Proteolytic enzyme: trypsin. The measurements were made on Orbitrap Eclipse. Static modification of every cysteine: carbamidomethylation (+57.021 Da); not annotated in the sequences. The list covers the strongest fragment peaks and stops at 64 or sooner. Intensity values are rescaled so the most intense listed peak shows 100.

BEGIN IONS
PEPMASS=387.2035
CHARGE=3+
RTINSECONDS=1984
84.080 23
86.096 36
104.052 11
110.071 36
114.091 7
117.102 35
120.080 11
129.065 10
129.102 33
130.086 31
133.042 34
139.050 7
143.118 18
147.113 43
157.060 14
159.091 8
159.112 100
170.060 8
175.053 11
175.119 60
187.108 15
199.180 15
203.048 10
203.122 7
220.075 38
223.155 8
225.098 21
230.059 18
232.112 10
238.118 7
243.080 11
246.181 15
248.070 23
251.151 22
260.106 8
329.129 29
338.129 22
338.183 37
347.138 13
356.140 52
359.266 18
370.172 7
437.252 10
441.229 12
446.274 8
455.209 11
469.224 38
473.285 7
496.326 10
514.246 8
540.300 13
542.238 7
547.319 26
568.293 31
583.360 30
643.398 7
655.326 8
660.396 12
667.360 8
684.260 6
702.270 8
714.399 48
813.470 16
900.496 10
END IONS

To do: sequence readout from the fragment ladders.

The 3+ precursor at m/z 387.2035 corresponds to a neutral mass of 1158.589 Da.

y series, reading in from the C-terminus, initial value water plus a proton (19.018):
y1 147.113: +128.095 = K
y2 246.181: +99.068 = V
y3 359.266: +113.085 = L/I
y4 496.326: +137.060 = H
y5 583.360: +87.034 = S
y6 714.399: +131.039 = M
y7 813.470: +99.071 = V
y8 900.496: +87.026 = S
Interval from the last y ion to the full peptide (MH+): 259.10 = a mass that would fit C(+57.02) + V, or M + Q

b series, N-terminal residue first, counted from a proton (1.007):
b2 260.106: +259.099 = a mass that would fit C(+57.02) + V, or M + Q
b3 347.138: +87.032 = S

Together the steps give <gap 259.099>SVMSHLVK, with each open stretch written as its mass. L is written for L/I.

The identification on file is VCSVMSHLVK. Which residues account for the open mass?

Gap 259.099 -> VC(+57.02) (259.099)
The whole peptide comes to 1158.589 Da, against 1158.589 measured.

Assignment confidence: near certain
Peak labels: 356.140 -> MSH internal, 714.399 -> y6, 147.113 -> y1, 469.224 -> MSHL internal, 338.183 -> SHL internal, 86.096 -> immonium L/I, 110.071 -> immonium H, 133.042 -> immonium C(cam), 129.102 -> y1-H2O, 130.086 -> y1-NH3, 583.360 -> y5, 329.129 -> b3-H2O, 84.080 -> immonium K-NH3, 338.129 -> MSH-H2O internal, 359.266 -> y3, 813.470 -> y7, 246.181 -> y2, 347.138 -> b3, 455.209 -> VMSH internal, 104.052 -> immonium M, 437.252 -> SHLV internal, 900.496 -> y8, 232.112 -> a2, 496.326 -> y4, 260.106 -> b2